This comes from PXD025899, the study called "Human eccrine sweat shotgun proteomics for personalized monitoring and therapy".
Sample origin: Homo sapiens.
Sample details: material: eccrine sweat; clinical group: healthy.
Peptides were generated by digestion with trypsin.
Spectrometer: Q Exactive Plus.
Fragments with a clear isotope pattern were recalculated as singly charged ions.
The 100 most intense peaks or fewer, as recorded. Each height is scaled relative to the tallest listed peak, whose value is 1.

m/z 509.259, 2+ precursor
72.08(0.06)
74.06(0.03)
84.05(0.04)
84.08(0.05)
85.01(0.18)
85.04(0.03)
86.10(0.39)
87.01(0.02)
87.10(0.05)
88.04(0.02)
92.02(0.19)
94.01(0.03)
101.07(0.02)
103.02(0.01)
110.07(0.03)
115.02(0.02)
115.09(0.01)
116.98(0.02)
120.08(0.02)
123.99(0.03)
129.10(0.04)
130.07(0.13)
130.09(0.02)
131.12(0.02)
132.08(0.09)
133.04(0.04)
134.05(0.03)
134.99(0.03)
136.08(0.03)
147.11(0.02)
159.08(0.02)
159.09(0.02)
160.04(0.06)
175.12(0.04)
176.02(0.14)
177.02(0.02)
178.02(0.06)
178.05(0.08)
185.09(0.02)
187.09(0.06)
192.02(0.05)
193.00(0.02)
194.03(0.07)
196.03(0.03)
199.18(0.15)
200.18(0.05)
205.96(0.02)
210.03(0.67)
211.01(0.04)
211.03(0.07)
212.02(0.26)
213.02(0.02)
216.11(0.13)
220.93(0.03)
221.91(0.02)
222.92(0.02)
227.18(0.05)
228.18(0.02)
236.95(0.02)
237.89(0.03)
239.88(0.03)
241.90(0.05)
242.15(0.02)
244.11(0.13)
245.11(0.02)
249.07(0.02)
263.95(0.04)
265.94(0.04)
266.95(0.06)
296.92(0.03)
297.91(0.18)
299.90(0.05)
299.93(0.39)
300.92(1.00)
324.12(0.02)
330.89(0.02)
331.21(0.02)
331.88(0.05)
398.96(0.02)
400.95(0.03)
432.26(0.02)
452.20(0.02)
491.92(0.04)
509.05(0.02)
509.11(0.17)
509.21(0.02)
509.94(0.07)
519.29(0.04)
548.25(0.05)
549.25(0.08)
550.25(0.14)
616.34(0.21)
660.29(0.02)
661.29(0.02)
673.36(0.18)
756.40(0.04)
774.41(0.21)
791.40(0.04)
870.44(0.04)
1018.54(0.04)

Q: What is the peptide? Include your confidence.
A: GWTGPSTGVR (99%)

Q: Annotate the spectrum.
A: 175.12 -> y1 | 331.21 -> y3 | 432.26 -> y4 | 519.29 -> y5 | 616.34 -> y6 | 673.36 -> y7 | 774.41 -> y8 | 244.11 -> b2 | 756.40 -> y8-H2O | 216.11 -> a2 | 72.08 -> immonium V | 74.06 -> immonium T | 159.09 -> immonium W | 245.11 -> b2 M+1

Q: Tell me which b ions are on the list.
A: b2.

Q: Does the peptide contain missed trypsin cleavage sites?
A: Zero missed sites.

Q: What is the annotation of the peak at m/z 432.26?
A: m/z 432.26 = y4; the last 4 residues (TGVR), charge 1+.